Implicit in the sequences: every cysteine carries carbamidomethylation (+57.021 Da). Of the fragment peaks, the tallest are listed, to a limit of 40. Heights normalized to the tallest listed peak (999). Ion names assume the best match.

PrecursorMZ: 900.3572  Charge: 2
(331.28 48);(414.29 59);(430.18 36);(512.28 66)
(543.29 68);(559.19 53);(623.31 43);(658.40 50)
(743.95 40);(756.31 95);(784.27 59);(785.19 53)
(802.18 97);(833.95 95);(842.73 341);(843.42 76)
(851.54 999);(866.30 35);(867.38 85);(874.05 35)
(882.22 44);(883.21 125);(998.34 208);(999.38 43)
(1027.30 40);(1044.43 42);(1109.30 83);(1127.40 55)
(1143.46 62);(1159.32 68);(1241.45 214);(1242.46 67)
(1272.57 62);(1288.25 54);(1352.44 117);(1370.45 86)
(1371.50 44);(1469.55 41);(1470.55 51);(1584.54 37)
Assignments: {"y4": 512.28, "y6": 756.31, "y8": 998.34, "y9": 1127.40, "y10": 1241.45, "y11": 1370.45, "y12": 1469.55, "y13": 1584.54, "b3": 331.28, "b4": 430.18, "b5": 559.19, "b7": 802.18, "b9": 1044.43, "b10": 1159.32, "y4-H3PO4": 414.29, "y5-H3PO4": 543.29, "y5-H2O": 623.31, "y6-H3PO4": 658.40, "y7-H2O": 866.30, "y7-NH3": 867.38, "y9-H2O": 1109.30, "y10-H3PO4": 1143.46, "y11-H3PO4": 1272.57, "y11-H2O": 1352.44, "y13-H3PO4 2+": 743.95, "b7-H2O": 784.27, "b9-NH3": 1027.30, "b13-H3PO4": 1470.55, "parent-H3PO4 2+": 851.54, "y8 13C": 999.38, "y10 13C": 1242.46}
Peptide: SQDVENENQDES[Phospho]LGR (0.99)
Mods: phosphorylation on S12 | Formula: C66H107N22O35P | Calculated mass: 1798.7007 Da | Error: -0.5 ppm | Intensity explained: 78% | Precursor neutral mass: 1798.700 Da

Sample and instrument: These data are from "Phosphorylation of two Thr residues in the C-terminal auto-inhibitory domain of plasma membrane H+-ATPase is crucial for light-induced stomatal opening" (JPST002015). Organism: Arabidopsis thaliana. Sample conditions: material: guard cell protoplasts; extract: phosphopeptides (HAMMOC enrichment). Digest: trypsin. The spectra were recorded on LTQ Orbitrap. Fragment tolerance: 0.5 m/z.